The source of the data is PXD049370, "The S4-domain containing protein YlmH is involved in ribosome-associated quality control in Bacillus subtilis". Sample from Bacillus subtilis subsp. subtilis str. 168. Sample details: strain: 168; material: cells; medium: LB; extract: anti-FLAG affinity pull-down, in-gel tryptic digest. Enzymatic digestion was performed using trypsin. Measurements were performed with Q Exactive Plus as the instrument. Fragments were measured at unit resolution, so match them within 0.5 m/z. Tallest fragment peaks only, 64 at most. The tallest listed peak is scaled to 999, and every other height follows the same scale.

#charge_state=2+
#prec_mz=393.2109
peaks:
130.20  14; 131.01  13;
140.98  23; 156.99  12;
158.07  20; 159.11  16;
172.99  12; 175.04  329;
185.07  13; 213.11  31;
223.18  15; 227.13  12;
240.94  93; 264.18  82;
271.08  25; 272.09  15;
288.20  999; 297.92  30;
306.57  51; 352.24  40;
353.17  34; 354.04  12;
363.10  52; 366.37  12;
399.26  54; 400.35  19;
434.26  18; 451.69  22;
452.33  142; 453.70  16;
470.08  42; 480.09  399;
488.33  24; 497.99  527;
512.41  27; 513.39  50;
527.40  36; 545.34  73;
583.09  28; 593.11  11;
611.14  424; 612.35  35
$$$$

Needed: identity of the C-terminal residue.
The residue is arginine (R).

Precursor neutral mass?
That works out to 784.407 Da: (m/z − 1.00728) × 2.

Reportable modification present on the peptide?
Yes, the peptide has cyclisation to pyroglutamate on the N-terminus.

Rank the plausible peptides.
#1 (pyro)-QEGTVIR (prob. 98%)

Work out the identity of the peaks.
288.20 = y2; 497.99 = b5; 611.14 = b6; 480.09 = b5-18; 175.04 = y1; 240.94 = b2; 264.18 = y5-18^2; 545.34 = y5; 399.26 = b4; 527.40 = y5-18; 213.11 = a2; 297.92 = b3; 271.08 = y2-17; 488.33 = y4; 158.07 = y1-17; 400.35 = b4 M+1

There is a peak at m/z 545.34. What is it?
m/z 545.34 is labelled y5, which refers to the last 5 residues (GTVIR), charge 1+.

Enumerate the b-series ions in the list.
b2, b3, b4, b5 and b6.